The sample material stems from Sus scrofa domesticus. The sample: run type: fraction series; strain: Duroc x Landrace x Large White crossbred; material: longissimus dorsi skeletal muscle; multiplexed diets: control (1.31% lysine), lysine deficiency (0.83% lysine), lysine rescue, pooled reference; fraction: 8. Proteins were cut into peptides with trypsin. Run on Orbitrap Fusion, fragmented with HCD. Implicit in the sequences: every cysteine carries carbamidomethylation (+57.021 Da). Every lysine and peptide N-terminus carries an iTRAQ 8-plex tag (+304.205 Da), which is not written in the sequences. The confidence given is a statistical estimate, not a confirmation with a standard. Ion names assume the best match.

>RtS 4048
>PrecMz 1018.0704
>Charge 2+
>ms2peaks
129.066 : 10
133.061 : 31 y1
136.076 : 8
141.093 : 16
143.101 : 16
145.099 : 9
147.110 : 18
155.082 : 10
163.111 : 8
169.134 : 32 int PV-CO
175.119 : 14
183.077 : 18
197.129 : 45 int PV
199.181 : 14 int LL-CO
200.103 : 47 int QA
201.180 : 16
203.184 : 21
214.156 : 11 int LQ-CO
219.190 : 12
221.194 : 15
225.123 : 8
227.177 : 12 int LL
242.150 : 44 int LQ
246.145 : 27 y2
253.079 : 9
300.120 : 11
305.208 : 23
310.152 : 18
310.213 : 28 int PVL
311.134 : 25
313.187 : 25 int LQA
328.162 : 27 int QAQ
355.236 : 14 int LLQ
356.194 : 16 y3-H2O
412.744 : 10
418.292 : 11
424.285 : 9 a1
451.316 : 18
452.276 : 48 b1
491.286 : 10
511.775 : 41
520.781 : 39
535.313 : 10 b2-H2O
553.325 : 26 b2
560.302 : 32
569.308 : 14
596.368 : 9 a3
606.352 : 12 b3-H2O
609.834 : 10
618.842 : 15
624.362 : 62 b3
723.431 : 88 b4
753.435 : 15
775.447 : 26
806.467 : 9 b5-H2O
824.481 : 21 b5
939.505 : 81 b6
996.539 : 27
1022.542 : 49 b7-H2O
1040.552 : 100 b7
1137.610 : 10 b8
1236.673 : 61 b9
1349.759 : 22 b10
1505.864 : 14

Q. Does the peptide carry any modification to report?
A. No.

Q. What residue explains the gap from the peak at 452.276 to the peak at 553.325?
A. The gap amounts to 101.049; the matching residue is threonine (T) at residue mass 101.048.

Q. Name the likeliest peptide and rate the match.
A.
1. FTAVTDTPVLLQAQLN	99%

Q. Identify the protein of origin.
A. Nebulin isoform 3 (A0A481BBQ7), residues 744 to 759 (shared; other genes: 20).

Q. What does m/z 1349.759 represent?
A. m/z 1349.759 is assigned as b10, that is, the first 10 residues (FTAVTDTPVL), charge 1+.

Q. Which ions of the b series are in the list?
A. b1, b2, b3, b4, b5, b6, b7, b8, b9 and b10.

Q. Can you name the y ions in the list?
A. y1 and y2.